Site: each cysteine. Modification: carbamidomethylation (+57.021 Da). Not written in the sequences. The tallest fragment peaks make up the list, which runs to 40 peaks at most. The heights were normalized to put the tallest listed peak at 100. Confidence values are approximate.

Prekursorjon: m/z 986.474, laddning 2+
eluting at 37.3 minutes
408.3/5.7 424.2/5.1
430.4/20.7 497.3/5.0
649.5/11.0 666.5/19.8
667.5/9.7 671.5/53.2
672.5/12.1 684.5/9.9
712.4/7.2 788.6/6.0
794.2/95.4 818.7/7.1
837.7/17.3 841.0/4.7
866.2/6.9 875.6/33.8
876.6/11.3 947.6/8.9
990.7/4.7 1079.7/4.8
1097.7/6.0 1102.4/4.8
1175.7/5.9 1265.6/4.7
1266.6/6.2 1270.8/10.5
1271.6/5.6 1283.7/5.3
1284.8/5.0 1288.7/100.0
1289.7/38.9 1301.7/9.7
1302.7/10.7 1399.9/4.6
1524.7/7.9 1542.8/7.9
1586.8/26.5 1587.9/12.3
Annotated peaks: 430.4: y4, 671.5: y7, 818.7: y8, 875.6: y9, 990.7: y10, 1175.7: y12, 1288.7: y13, 1586.8: y16, 794.2: y16 2+, 837.7: y17 2+, 866.2: y18 2+, 684.5: b8, 1097.7: b12, 1301.7: b14, 1542.8: b17, 1270.8: y13-H2O, 666.5: b8-H2O, 1079.7: b12-H2O, 1283.7: b14-H2O, 1524.7: b17-H2O, 672.5: y7 isotope, 876.6: y9 isotope, 1289.7: y13 isotope, 1587.9: y16 isotope
Call: GLAGSP(ox)GQP(ox)GQDGFP(ox)GAP(ox)GLK (doubtful, 35%); else GIAGSP(ox)GQP(ox)GQDGFP(ox)GAP(ox)GLK (doubtful, 35%)
These differ only by I and L, which have the same mass.
Precursor neutral mass: 1970.933 Da

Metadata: organism=Drosophila melanogaster. Recorded for this sample: strain: S2; material: cells, immunoprecipitated gel band. Proteolysis: trypsin. For these measurements the instrument was LTQ Orbitrap Elite and fragmentation was done by CID. MS2 resolution: low (0.5 m/z tolerance).